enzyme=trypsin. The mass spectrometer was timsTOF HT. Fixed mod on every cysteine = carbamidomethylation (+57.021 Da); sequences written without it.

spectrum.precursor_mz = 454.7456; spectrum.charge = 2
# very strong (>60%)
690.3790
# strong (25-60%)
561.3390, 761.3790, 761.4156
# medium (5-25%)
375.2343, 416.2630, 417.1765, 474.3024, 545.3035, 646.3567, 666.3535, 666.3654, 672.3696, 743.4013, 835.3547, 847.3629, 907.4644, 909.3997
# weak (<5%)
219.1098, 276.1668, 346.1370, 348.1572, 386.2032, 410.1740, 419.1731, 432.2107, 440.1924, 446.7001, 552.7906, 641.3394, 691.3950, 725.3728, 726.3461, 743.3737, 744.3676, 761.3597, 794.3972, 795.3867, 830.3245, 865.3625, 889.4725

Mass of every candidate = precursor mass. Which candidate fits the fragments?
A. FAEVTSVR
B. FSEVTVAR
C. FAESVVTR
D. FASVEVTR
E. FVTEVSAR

(C)

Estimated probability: 99%
Peak identities: y6 690.3790, y7 761.4156, y5 561.3390, y3 375.2343, y4 474.3024, y6-H2O 672.3696, b4-H2O 417.1765, y7-H2O 743.4013, b3 348.1572, y2 276.1668, b2 219.1098